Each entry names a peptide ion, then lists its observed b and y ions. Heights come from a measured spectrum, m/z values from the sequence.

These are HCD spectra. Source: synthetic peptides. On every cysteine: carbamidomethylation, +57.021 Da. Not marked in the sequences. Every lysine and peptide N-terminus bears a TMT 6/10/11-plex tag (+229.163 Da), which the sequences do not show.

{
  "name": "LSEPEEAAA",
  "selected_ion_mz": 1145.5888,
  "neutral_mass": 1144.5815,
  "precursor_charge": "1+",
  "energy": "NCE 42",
  "ms2": [[161.092,4,"y2"],[343.254,100,"b1"],[430.286,93,"b2"],[559.329,55,"b3"],[656.382,7,"b4"],[785.424,17,"b5"],[914.467,11,"b6"],[985.504,1,"b7"]]
}

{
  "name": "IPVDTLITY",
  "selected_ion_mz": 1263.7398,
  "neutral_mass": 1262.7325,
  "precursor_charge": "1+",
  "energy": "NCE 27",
  "ms2": [[343.254,45,"b1"],[440.307,2,"b2"],[539.375,12,"b3"],[654.402,53,"b4"],[755.450,21,"b5"],[868.534,64,"b6"],[921.493,37,"y8"],[981.618,100,"b7"],[1082.666,40,"b8"]]
}

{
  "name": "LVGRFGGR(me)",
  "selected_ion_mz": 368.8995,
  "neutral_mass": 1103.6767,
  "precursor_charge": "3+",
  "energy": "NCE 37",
  "ms2": [[189.135,49,"y1"],[225.627,4,"y4^2"],[246.156,10,"y2"],[303.178,79,"y3"],[303.677,4,"y5^2"],[328.226,12,"b4^2"],[332.188,10,"y6^2"],[343.254,100,"b1"],[381.722,34,"y7^2"],[430.271,3,"b6^2"],[442.323,34,"b2"],[450.246,75,"y4"],[458.782,5,"b7^2"],[499.344,23,"b3"],[663.369,2,"y6"],[762.437,3,"y7"]]
}

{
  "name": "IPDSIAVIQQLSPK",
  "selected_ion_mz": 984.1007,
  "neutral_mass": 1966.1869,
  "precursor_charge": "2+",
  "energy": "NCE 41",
  "ms2": [[343.254,75,"b1"],[376.276,31,"y1"],[440.307,1,"b2"],[473.328,100,"y2"],[555.334,37,"b3"],[560.361,32,"y3"],[642.366,23,"b4"],[673.445,11,"y4"],[755.450,17,"b5"],[801.503,6,"y5"],[826.487,34,"b6"],[925.556,21,"b7"],[929.562,6,"y6"],[1038.640,7,"b8"],[1042.646,4,"y7"],[1141.714,2,"y8"],[1166.698,3,"b9"],[1212.751,1,"y9"],[1294.757,2,"b10"]]
}

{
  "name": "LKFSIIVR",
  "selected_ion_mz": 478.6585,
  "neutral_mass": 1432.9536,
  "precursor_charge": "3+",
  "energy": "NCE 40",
  "ms2": [[175.119,99,"y1"],[274.187,7,"y2"],[343.254,13,"b1"],[350.760,16,"b2^2"],[387.271,9,"y3"],[424.294,18,"b3^2"],[467.810,100,"b4^2"],[500.355,5,"y4"],[524.352,55,"b5^2"],[546.361,14,"y7^2"],[580.894,20,"b6^2"],[587.388,13,"y5"],[700.512,1,"b2"],[734.456,15,"y6"],[847.581,2,"b3"],[934.613,11,"b4"],[1047.697,11,"b5"],[1091.714,3,"y7"]]
}

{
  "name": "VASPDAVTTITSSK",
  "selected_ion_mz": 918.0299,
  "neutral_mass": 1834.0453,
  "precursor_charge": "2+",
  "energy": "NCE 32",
  "ms2": [[329.239,58,"b1"],[376.276,100,"y1"],[400.276,58,"b2"],[463.308,20,"y2"],[487.308,69,"b3"],[550.340,29,"y3"],[651.387,40,"y4"],[699.387,53,"b5"],[764.472,17,"y5"],[770.425,26,"b6"],[865.519,17,"y6"],[869.493,32,"b7"],[966.567,43,"y7"],[970.541,11,"b8"],[1065.635,14,"y8"],[1071.588,12,"b9"],[1136.672,39,"y9"],[1184.672,11,"b10"],[1251.699,5,"y10"],[1285.720,6,"b11"],[1348.752,48,"y11"],[1372.752,7,"b12"],[1435.784,19,"y12"],[1459.784,7,"b13"],[1506.821,25,"y13"]]
}